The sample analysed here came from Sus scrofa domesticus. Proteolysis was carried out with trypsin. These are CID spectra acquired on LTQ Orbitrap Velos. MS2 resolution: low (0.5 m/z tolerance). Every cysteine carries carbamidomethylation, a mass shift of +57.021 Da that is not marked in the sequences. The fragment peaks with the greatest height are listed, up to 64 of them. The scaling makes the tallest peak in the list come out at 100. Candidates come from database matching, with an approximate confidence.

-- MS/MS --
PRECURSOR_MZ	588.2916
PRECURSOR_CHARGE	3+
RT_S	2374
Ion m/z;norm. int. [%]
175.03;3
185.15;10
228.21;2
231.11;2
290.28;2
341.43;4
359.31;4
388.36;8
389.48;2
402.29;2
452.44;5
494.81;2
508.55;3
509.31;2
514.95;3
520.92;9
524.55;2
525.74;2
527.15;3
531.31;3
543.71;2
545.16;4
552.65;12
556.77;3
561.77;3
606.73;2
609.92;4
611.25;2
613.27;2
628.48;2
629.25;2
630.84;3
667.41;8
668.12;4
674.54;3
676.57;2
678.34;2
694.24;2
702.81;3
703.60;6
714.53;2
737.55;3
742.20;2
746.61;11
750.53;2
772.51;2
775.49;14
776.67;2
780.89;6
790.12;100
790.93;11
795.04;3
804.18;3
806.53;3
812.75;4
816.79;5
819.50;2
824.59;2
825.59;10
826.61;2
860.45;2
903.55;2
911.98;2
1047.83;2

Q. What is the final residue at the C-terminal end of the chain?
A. R = arginine.

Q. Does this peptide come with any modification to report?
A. No, none.

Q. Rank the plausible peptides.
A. LASSADDSLKPFGDSPR 99%

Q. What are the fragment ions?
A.
- 185.15: b2
- 388.36: y7^2
- 452.44: y8^2
- 494.81: b10^2
- 531.31: y5
- 552.65: y10^2
- 609.92: y11^2
- 667.41: y12^2
- 678.34: y6
- 746.61: y14^2 or b15^2
- 775.49: y7
- 776.67: y7 M+1
- 790.12: y15^2
- 795.04: b16^2
- 825.59: y16^2
- 860.45: b9
- 903.55: y8

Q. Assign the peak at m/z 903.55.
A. m/z 903.55 is labelled y8, which refers to the last 8 residues (KPFGDSPR), charge 1+.

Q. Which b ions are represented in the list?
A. b2, b9, b10 and b16.